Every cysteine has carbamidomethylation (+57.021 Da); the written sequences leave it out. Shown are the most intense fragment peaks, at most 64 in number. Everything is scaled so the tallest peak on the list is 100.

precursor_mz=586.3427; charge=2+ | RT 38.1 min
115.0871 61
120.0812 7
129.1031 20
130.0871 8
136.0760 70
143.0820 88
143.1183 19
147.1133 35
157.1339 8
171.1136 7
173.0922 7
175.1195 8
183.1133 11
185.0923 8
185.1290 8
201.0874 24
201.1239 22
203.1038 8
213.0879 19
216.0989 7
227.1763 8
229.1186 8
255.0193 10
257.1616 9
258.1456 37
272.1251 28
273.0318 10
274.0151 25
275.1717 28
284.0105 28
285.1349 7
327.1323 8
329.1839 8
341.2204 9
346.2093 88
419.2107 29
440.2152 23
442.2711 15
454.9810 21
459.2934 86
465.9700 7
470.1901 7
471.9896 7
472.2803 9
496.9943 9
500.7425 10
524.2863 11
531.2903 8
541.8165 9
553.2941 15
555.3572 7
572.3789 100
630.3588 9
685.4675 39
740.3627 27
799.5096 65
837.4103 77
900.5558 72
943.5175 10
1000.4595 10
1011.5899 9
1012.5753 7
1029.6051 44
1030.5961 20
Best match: AAETNLLLAQK (99%)
PTMs: none; Elemental formula: C51H90N14O17; Calculated monoisotopic mass: 1170.6608 Da; Bonds covered: 9 of 10; Protein match: Tektin-4 (TEKT4, Q8WW24); Position in protein: 113-123; Precursor neutral mass: 1170.671 Da; Stretches of unproven order: none
Assigned peaks:
115.0871 a2
129.1031 y1-H2O
130.0871 y1-NH3
143.0820 b2
147.1133 y1
157.1339 LA-CO internal
173.0922 AE-CO internal
185.1290 LA internal
201.0874 AE internal
216.0989 TN internal
227.1763 LL internal
257.1616 y2-H2O
258.1456 y2-NH3
272.1251 b3
275.1717 y2
329.1839 y3-NH3
341.2204 NLL internal
346.2093 y3
442.2711 y4-NH3
459.2934 y4
470.1901 b5-NH3
541.8165 y10-H2O²⁺
555.3572 y5-NH3
572.3789 y5
685.4675 y6
799.5096 y7
900.5558 y8
1011.5899 y9-H2O
1012.5753 y9-NH3
1029.6051 y9

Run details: Derived from Homo sapiens. Spectra were acquired by HCD fragmentation.